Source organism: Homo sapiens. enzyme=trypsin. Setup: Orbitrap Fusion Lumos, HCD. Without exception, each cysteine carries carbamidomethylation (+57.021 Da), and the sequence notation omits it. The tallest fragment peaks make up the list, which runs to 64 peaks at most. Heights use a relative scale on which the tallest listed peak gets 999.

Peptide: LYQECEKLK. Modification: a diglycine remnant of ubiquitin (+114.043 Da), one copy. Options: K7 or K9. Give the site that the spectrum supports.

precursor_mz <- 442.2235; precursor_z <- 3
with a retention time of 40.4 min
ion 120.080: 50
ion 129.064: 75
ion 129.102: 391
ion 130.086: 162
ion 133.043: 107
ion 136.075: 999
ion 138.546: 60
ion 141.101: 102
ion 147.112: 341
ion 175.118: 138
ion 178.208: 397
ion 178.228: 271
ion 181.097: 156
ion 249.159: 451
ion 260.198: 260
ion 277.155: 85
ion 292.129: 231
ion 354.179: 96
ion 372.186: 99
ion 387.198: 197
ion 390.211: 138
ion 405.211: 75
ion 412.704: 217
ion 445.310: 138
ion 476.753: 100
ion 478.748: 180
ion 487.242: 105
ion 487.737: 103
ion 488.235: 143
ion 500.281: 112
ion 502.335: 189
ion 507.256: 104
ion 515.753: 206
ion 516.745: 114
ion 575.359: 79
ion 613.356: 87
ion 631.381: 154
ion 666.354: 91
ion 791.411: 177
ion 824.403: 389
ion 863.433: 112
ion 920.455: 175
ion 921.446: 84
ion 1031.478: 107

The evidence from y1 at 147.112 and y2 at 260.198 fits K7 and not K9. LYQECEK(+114.04)LK, with K7 as the site.

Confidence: very high
Peak identities: [(129.102, "y1-H2O"), (130.086, "y1-NH3"), (133.043, "immonium C(cam)"), (136.075, "immonium Y"), (147.112, "y1"), (249.159, "a2"), (260.198, "y2"), (277.155, "b2"), (292.129, "internal YQ"), (354.179, "internal EK(+114.04)-H2O"), (372.186, "internal EK(+114.04)"), (387.198, "b3-H2O"), (405.211, "b3"), (502.335, "y3"), (515.753, "y7-H2O++"), (613.356, "y4-H2O"), (631.381, "y4"), (791.411, "y5"), (920.455, "y6"), (1031.478, "y7-NH3")]